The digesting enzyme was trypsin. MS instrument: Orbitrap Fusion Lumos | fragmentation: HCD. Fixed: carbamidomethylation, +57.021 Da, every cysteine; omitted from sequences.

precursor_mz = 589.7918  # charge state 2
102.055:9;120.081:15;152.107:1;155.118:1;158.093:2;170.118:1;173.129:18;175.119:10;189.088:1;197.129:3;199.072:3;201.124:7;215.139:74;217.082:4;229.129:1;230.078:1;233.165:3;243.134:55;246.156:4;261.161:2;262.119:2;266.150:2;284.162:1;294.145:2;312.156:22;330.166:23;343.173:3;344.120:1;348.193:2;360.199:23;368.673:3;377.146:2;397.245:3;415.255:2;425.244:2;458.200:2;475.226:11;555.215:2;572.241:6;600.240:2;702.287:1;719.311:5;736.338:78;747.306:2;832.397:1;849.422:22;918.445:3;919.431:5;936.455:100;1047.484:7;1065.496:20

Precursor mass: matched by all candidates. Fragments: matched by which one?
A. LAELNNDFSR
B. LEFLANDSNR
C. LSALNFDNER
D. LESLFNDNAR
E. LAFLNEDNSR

Result: D, LESLFNDNAR. Matched fragment ions of the b and y series: 2 for A, 4 for B, 3 for C, 11 for D and 2 for E.

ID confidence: near certain, 99%
Marked peaks: 102.055 immonium E | 120.081 immonium F | 158.093 y1-NH3 | 173.129 internal SL-CO | 175.119 y1 | 189.088 internal ES-CO | 199.072 internal ES-H2O | 201.124 internal SL | 215.139 a2 | 217.082 internal ES | 229.129 y2-NH3 | 230.078 internal ND | 233.165 internal LF-CO | 243.134 b2 | 246.156 y2 | 261.161 internal LF | 262.119 internal FN | 312.156 b3-H2O | 330.166 b3 | 343.173 y3-NH3 | 344.120 internal NDN | 348.193 internal SLF | 360.199 y3 | 368.673 y6^2 | 377.146 internal FND | 425.244 b4-H2O | 458.200 y4-NH3 | 475.226 y4 | 572.241 y5-NH3 | 719.311 y6-NH3 | 736.338 y6 | 832.397 y7-NH3 | 849.422 y7 | 918.445 y8-H2O | 919.431 y8-NH3 | 936.455 y8 | 1047.484 y9-H2O | 1065.496 y9